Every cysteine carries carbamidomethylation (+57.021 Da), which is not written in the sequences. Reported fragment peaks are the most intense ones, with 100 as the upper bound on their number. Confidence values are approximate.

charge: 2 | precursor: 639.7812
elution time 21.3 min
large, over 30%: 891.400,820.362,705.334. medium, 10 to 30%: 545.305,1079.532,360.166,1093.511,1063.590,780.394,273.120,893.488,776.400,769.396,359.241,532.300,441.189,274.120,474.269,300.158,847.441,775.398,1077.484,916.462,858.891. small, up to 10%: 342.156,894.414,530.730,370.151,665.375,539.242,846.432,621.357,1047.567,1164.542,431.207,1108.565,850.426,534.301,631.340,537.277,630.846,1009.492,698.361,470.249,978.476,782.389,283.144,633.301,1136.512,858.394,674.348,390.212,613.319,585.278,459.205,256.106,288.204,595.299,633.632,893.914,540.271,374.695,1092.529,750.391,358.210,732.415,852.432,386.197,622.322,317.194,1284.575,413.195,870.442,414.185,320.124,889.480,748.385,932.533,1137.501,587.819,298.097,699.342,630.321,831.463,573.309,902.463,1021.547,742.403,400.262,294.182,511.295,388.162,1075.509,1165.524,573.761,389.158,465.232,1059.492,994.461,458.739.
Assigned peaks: 288.204 = y2; 300.158 = DAL internal; 359.241 = y3; 360.166 = a4; 370.151 = b4-H2O; 388.162 = b4; 431.207 = a5; 441.189 = b5-H2O; 459.205 = b5; 474.269 = y4; 530.730 = y9-NH3²⁺; 539.242 = y9²⁺; 545.305 = y5; 573.761 = y10-H2O²⁺; 705.334 = y6; 820.362 = y7; 891.400 = y8; 1077.484 = y9
ID: GGSWADCADALR - firm
Modifications: only the fixed ones
Formula: C52H79N17O19S
Precursor error: +1.5 ppm
Intensity explained: 42%
Bond coverage: 8 of 11
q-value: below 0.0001
Taxon: Myxococcus xanthus
Residues whose order the peaks leave open: G1-S3, L11-R12

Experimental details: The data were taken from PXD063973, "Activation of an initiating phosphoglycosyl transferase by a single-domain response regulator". Source species: Myxococcus xanthus DK 1622. The sample: strain: DK1622 background; material: cells. The sample was digested using trypsin. Data were collected with HCD fragmentation on Orbitrap Exploris 480.